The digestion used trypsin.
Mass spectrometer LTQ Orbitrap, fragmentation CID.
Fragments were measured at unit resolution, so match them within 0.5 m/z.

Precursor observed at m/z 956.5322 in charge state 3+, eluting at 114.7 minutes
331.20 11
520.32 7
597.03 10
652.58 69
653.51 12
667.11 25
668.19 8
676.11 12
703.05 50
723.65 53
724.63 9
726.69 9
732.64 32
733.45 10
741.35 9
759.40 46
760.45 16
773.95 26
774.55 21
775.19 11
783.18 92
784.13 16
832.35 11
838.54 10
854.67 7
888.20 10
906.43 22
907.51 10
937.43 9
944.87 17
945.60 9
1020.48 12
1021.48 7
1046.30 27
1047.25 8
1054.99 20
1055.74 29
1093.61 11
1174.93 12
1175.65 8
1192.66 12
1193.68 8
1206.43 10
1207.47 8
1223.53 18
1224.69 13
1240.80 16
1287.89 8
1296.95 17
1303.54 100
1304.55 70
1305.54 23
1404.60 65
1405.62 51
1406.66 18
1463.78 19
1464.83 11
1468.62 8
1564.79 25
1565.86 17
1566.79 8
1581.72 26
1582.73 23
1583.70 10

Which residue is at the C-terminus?
Arginine (R)

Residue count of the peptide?
Number of residues: 26.

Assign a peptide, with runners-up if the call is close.
MIVIRQPVGVVGTITPWNFPAAMITR (prob. 99%)

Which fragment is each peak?
520.32 is y4, 597.03 is b11^2+, 652.58 is y11^2+, 676.11 is b13^2+, 703.05 is y12^2+, 723.65 is b14-H2O^2+, 732.64 is b14^2+, 741.35 is b6, 759.40 is y7 or y13^2+, 773.95 is b15-H2O^2+, 783.18 is b15^2+, 838.54 is y15^2+ or b7, 888.20 is y16^2+, 906.43 is y8, 907.51 is y8 isotope, 937.43 is y17^2+ or b8, 1020.48 is y9, 1021.48 is y9 isotope, 1054.99 is b19^2+ or y20-H2O^2+, 1093.61 is b10, 1174.93 is b22^2+, 1175.65 is b11-NH3, 1192.66 is b11, 1193.68 is b11 isotope, 1206.43 is y10, 1207.47 is y10 isotope, 1287.89 is b24-H2O^2+, 1296.95 is b24^2+, 1303.54 is y11, 1304.55 is y11 isotope, 1404.60 is y12, 1405.62 is y12 isotope, 1463.78 is b14, 1464.83 is b14 isotope, 1564.79 is b15, 1565.86 is b15 isotope